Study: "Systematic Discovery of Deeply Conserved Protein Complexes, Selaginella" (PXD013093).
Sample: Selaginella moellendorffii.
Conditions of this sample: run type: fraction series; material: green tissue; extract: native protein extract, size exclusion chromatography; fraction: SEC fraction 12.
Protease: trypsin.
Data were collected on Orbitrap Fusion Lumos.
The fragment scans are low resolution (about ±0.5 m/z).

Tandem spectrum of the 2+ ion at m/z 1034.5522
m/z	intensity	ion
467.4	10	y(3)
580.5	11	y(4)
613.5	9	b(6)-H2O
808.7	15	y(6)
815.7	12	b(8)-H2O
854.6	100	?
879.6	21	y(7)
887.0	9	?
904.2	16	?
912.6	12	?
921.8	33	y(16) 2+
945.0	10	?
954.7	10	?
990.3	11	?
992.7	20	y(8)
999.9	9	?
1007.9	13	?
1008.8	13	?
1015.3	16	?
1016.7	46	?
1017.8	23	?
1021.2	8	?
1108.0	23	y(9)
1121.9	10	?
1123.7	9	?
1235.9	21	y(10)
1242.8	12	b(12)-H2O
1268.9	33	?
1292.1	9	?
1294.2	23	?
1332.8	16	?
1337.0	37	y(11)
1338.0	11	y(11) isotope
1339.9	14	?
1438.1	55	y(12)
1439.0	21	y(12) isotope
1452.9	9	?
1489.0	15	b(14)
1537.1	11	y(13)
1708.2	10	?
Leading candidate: LIFGTVTTQDLADIIEYR
Reliability: 99%
Modified residues: none
Calculated mass: 2067.0888 Da
Precursor mass error: +0.5 ppm
Intensity explained: 44%
Bonds covered: 11 of 17
Neutral mass: 2067.090 Da
Order not fixed by the main ion series: F3-T5, D13-I14, E16-R18